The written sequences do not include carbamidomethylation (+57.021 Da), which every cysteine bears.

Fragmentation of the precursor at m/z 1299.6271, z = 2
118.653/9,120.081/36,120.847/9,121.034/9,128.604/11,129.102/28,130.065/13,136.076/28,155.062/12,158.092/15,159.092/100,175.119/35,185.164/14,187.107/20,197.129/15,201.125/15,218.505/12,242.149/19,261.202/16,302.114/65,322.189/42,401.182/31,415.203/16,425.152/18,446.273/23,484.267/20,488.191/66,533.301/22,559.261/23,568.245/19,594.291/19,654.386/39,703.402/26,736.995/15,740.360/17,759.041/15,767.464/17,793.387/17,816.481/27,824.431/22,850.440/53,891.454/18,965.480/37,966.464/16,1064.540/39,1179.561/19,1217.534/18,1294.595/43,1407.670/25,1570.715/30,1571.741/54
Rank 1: WDWVLGTGIYIDDVDTQVAEFR
Chance of being right: 99%
Modifications: none | Molecular formula: C120H172N28O37 | Explained intensity: 50% | Backbone bonds with an ion: 11 of 21 | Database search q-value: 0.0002 | Protein's organism: Vibrio cholerae | Precursor neutral mass: 2597.240 Da | Order taken from the database: W1-D2, V4-I9, T16-E20
Fragment assignments: 120.081 [imm F], 136.076 [imm Y], 158.092 [y1-NH3], 159.092 [imm W], 175.119 [y1], 302.114 [b2], 322.189 [y2], 401.182 [internal DWV], 488.191 [b3], 850.440 [y7], 965.480 [y8], 1064.540 [y9], 1179.561 [y10], 1294.595 [y11], 1407.670 [y12], 1570.715 [y13]

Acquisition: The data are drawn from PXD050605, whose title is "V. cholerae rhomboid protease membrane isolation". The sample comes from Vibrio cholerae O1 biovar El Tor str. N16961. The sample: strain: N16961; material: membrane fraction; fraction: gel band 10. The sample was digested using trypsin. Instrument for these spectra: Orbitrap Fusion Lumos.